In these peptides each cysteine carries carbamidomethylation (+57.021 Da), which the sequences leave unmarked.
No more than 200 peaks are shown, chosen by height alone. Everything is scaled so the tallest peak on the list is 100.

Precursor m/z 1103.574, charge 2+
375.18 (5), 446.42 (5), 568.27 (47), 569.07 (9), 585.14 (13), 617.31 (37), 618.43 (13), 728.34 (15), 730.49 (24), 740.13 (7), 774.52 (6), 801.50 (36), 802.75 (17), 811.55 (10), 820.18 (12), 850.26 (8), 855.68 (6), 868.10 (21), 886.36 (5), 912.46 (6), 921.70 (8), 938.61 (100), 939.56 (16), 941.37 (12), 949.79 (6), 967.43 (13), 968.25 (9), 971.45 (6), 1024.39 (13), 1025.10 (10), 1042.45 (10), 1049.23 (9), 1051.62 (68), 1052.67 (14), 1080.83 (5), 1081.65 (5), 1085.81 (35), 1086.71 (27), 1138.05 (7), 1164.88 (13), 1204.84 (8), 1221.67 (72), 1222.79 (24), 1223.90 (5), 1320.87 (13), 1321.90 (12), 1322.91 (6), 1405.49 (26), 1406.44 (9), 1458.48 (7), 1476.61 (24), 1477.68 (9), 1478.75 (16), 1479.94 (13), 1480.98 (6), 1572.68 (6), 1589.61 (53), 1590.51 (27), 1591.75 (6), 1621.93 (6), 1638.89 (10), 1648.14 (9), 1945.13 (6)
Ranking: {"[Gln->pyro-Glu]-QTIGNACGTVGIIHAIGNALSR": "very strong"}
Mods: cyclisation to pyroglutamate on the N-terminus | Chemical formula: C93H156N30O30S | Theoretical neutral mass: 2205.1324 Da | Share of listed intensity explained: 77% | Bonds covered: 16 of 21 | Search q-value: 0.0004 | Organism: Oryza sativa | Precursor neutral mass: 2205.133 Da | Residues the ladder does not order: Q1-I3, G8-T9, G17-N18, S21-R22
Annotation: 375.18 = y3, 446.42 = y4, 617.31 = y6, 730.49 = y7, 801.50 = y8, 938.61 = y9, 1051.62 = y10, 1164.88 = y11, 1221.67 = y12, 1320.87 = y13, 1478.75 = y15, 740.13 = y15^2+, 1638.89 = y16, 820.18 = y16^2+, 855.68 = y17^2+, 912.46 = y18^2+, 941.37 = y19^2+, 568.27 = b6, 728.34 = b7, 886.36 = b9, 1042.45 = b11, 1405.49 = b14, 1476.61 = b15, 1589.61 = b16, 1945.13 = b20, 1204.84 = y12-NH3, 1621.93 = y16-NH3, 967.43 = b10-H2O, 1024.39 = b11-H2O, 1572.68 = b16-NH3, 618.43 = y6 13C, 939.56 = y9 13C, 968.25 = b10-H2O 13C, 1052.67 = y10 13C, 1222.79 = y12 13C, 1321.90 = y13 13C, 1406.44 = b14 13C, 1477.68 = b15 13C, 1479.94 = y15 13C, 1590.51 = b16 13C

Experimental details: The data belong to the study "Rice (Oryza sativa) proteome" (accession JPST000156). Species: Oryza sativa. Conditions of this sample: material: undifferentiated cultured cells; extract: tryptic digest. The proteins underwent trypsin digestion. The instrument in this experiment was LTQ Orbitrap. Fragment tolerance: 0.5 m/z.